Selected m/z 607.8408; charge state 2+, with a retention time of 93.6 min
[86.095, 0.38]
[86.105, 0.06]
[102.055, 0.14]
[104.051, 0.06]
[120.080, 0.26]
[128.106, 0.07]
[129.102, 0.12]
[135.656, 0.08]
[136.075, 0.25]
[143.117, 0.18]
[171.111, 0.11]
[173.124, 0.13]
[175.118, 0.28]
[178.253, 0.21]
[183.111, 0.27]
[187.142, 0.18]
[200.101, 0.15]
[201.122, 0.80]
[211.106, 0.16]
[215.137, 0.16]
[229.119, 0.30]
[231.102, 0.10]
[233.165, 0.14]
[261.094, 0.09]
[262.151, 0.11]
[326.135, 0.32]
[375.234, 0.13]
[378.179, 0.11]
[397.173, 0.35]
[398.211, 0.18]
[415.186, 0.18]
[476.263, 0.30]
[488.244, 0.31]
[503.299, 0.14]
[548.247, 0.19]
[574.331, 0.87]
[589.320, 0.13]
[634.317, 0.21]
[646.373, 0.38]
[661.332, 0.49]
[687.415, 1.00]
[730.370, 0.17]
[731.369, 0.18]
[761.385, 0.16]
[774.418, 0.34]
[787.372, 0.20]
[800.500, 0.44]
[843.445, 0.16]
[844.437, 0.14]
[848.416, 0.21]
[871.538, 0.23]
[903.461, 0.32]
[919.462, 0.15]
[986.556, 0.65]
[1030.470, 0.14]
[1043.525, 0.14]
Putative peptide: EVDALIAQLSR (99%)
Mods: none
Chemical formula: C52H91N15O18
Theoretical neutral mass: 1213.6667 Da
Precursor error: +0.3 ppm
Share of listed intensity explained: 48%
Bond coverage: 9 of 10
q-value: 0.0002
Order not shown by the fragments: E1-V2
Annotated peaks:
mz,ion
687.415,y6+
574.331,y5+
201.122,a2+
986.556,y9+
800.500,y7+
86.095,L/I immonium
397.173,b4-H2O+
326.135,b3-H2O+
229.119,b2+
175.118,y1+
871.538,y8+
415.186,b4+
211.106,b2-H2O+
200.101,int AQ
503.299,y4+
102.055,a1+
375.234,y3+
262.151,y2+
Another precursor seems to contribute: RFDEILEASDGIMVAR (3+, m/z 607.98): y4+ 476.263, b4+ 548.247, y6+ 646.373, b5+ 661.332, b6+ 774.418, b7+ 903.461, y9+ 919.462

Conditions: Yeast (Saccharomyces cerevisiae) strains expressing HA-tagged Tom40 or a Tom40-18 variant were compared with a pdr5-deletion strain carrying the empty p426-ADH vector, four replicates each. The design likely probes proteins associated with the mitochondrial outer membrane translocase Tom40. Sample conditions: organism: Saccharomyces cerevisiae. Cleavage enzyme: trypsin. Fragmentation mode: HCD.